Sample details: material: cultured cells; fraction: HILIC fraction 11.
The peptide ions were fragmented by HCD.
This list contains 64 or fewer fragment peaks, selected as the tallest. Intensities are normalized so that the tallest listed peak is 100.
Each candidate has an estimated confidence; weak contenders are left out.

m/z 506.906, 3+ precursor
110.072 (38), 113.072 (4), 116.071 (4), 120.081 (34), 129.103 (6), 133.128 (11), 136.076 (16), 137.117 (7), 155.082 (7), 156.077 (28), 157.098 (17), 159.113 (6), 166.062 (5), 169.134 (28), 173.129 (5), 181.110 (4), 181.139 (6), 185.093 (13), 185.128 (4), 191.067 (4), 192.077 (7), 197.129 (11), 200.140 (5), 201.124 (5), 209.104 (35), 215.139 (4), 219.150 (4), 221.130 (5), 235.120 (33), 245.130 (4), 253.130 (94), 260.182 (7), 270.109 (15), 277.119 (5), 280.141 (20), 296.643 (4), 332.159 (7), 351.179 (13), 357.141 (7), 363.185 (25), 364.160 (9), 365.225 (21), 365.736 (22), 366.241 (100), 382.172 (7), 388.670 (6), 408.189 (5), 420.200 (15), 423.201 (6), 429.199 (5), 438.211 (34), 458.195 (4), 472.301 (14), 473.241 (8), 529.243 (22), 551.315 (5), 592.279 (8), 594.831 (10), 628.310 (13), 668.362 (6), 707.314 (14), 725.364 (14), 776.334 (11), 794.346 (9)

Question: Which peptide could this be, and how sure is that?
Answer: AHAASPGDSPVFEPH [very high]

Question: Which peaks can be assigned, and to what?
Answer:
- immonium H, 110.072
- immonium F, 120.081
- int PG, 155.082
- y1, 156.077
- int SP-CO, 157.098
- int PV-CO, 169.134
- a2, 181.110
- int SP, 185.093
- int PV, 197.129
- b2, 209.104
- y2-H2O, 235.120
- y2, 253.130
- int PGD, 270.109
- int FE, 277.119
- b3, 280.141
- b7²⁺, 296.643
- b4, 351.179
- int SPGD, 357.141
- y6²⁺, 363.185
- y3-H2O, 364.160
- y3, 382.172
- b9-H2O²⁺, 388.670
- b5-H2O, 420.200
- b5, 438.211
- int PVFE, 473.241
- y4, 529.243
- y5, 628.310
- b8, 707.314
- y6, 725.364
- b9-H2O, 776.334
- b9, 794.346